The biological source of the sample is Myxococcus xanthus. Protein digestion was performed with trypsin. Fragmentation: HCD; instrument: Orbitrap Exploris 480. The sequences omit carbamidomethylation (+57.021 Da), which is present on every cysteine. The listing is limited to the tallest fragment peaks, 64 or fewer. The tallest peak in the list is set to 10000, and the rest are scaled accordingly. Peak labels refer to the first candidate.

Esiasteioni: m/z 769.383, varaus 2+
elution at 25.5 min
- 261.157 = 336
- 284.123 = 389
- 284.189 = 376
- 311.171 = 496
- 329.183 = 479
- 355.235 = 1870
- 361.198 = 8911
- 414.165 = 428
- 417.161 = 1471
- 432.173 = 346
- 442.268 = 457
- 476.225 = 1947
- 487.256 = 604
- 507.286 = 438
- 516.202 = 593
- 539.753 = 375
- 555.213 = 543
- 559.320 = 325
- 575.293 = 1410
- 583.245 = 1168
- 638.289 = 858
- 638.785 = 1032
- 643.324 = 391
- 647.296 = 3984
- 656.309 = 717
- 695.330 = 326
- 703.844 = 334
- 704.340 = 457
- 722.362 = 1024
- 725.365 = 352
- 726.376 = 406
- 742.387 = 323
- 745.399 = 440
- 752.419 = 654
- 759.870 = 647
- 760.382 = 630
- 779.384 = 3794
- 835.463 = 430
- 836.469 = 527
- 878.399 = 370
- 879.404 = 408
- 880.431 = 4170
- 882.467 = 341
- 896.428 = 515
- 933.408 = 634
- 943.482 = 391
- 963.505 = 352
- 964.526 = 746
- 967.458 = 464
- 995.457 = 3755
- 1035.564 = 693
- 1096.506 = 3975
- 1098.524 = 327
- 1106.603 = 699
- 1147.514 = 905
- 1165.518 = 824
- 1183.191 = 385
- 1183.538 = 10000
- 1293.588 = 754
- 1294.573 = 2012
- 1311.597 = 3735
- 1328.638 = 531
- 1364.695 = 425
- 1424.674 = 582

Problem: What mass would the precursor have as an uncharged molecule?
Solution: Using (m/z − 1.00728) × 2, the mass is 1536.751 Da.

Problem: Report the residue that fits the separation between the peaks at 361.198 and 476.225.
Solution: The step is 115.027; aspartate (D) has residue mass 115.027 and matches it.

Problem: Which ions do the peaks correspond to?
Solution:
* 311.171 = int. LQS-H2O
* 329.183 = int. LQS
* 355.235 = b3+
* 361.198 = y2+
* 432.173 = int. QSTD
* 442.268 = b4+
* 476.225 = y3+
* 539.753 = y9-H2O++
* 575.293 = y4+
* 647.296 = y11-H2O++
* 703.844 = y12-H2O++
* 704.340 = y12-H2O++ isotope
* 722.362 = y5+
* 760.382 = precursor-H2O++
* 779.384 = y6+
* 880.431 = y7+
* 995.457 = y8+
* 1096.506 = y9+
* 1165.518 = y10-H2O+
* 1183.538 = y10+
* 1293.588 = y11-H2O+
* 1294.573 = y11-NH3+
* 1311.597 = y11+
* 1424.674 = y12+

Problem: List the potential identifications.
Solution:
  ILQSTDTGFVDWR - 0.99

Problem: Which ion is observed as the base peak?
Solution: The signal at m/z 1183.538 corresponds to y10+, namely the last 10 residues (STDTGFVDWR), charge 1+.

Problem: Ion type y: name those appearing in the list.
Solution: y2, y3, y4, y5, y6, y7, y8, y9, y10, y11 and y12.

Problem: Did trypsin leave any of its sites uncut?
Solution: Zero.